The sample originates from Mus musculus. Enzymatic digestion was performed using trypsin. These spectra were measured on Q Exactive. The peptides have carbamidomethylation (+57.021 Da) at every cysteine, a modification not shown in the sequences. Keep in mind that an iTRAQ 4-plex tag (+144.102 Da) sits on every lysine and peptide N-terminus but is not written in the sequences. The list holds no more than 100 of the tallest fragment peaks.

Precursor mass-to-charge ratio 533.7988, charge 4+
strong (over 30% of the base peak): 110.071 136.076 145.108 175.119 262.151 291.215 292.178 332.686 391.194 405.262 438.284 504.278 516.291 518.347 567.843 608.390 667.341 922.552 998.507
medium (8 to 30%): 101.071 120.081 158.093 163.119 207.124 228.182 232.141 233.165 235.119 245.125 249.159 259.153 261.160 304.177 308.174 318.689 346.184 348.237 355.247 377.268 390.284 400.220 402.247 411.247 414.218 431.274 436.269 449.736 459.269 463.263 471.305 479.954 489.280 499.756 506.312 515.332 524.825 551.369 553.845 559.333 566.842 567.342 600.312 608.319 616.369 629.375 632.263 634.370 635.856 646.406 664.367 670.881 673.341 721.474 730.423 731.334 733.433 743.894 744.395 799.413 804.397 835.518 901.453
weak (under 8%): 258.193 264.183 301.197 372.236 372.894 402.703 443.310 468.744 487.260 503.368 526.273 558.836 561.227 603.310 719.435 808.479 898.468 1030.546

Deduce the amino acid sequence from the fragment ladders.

The 4+ precursor at m/z 533.7988 corresponds to a neutral mass of 2131.166 Da.

We read the y series from the C-terminus, starting from water plus a proton (19.018):
y1 175.119: +156.101 = R
y2 262.151: +87.032 = S
y3 391.194: +129.043 = E
y4 504.278: +113.084 = L/I
y5 667.341: +163.063 = Y
y6 804.397: +137.056 = H
y7 901.453: +97.056 = P
y8 998.507: +97.054 = P
Between the last y ion and the whole peptide (MH+): 1133.67 = residues not identified by this step

The b ladder begins at 1.007 (a proton) and is read from the N-terminus:
b1 292.178: +291.171 = F with the terminal +144.10
b2 405.262: +113.084 = L/I
b3 518.347: +113.085 = L/I
b4 646.406: +128.059 = Q
b5 733.433: +87.027 = S

Across the two ladders, b 733.433 to the complement of y 998.507: 401.24 = possibly E + K(+144.10)

Result: FLLQS{401.24}PPHYLESR, incomplete where a mass is shown. L stands for leucine or isoleucine, which have the same mass.

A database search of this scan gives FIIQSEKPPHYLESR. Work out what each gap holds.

- EK(+144.10): calculated 401.240, observed 401.24
Its calculated mass is 2131.167 Da, and the precursor gives 2131.166.

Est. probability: 0.99
What each peak is: 101.071 [Q immonium], 110.071 [H immonium], 120.081 [F immonium], 136.076 [Y immonium], 145.108 [whole tag], 158.093 [y(1)-NH3], 175.119 [y(1)], 207.124 [PH-CO internal], 235.119 [PH internal], 245.125 [y(2)-NH3], 262.151 [y(2)], 264.183 [a(1)], 292.178 [b(1)], 377.268 [a(2)], 391.194 [y(3)], 402.247 [EK internal], 402.703 [y(6) 2+], 405.262 [b(2)], 489.280 [b(10) 3+], 499.756 [y(8) 2+], 504.278 [y(4)], 518.347 [b(3)], 558.836 [b(7)-H2O 2+], 559.333 [b(7)-NH3 2+], 567.843 [b(7) 2+], 608.319 [PPHYL internal], 616.369 [b(8) 2+], 629.375 [b(4)-NH3], 635.856 [y(9) 2+], 646.406 [b(4)], 667.341 [y(5)], 733.433 [b(5)], 743.894 [y(11) 2+], 744.395 [y(11) 2+ iso1], 799.413 [y(12)-NH3 2+], 804.397 [y(6)], 901.453 [y(7)], 998.507 [y(8)]